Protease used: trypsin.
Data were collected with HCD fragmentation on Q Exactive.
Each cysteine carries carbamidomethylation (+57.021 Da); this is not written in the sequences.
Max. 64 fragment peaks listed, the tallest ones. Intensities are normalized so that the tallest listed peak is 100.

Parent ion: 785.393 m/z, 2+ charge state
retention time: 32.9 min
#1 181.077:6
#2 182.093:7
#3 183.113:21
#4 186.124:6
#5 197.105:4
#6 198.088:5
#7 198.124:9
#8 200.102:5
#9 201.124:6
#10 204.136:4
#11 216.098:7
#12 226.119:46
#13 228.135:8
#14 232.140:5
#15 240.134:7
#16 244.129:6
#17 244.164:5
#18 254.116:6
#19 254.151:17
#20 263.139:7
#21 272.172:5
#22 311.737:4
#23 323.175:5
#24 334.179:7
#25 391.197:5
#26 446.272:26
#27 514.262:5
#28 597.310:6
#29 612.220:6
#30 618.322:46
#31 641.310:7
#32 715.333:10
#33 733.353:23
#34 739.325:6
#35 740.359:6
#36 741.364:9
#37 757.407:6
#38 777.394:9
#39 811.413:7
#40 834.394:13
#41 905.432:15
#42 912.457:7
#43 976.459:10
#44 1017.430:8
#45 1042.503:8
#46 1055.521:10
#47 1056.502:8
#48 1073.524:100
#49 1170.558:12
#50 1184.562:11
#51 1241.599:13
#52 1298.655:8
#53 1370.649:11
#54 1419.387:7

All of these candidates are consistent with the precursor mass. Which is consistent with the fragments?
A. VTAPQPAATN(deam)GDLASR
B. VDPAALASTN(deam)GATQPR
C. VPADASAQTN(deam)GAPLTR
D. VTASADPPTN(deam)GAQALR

Pick A, VTAPQPAATN(deam)GDLASR.

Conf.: fairly confident
Assignments:
| m/z | ion |
|---|---|
| 183.113 | b2-H2O |
| 198.124 | int. PQ-CO |
| 201.124 | b2 |
| 226.119 | int. PQ |
| 240.134 | int. PAA |
| 244.129 | int. AAT |
| 244.164 | a3 |
| 254.151 | b3-H2O |
| 446.272 | y4 |
| 618.322 | y6 |
| 641.310 | y13-NH3²⁺ |
| 715.333 | y7-H2O |
| 733.353 | y7 |
| 834.394 | y8 |
| 905.432 | y9 |
| 1055.521 | y11-H2O |
| 1056.502 | y11-NH3 |
| 1073.524 | y11 |
| 1184.562 | y12-NH3 |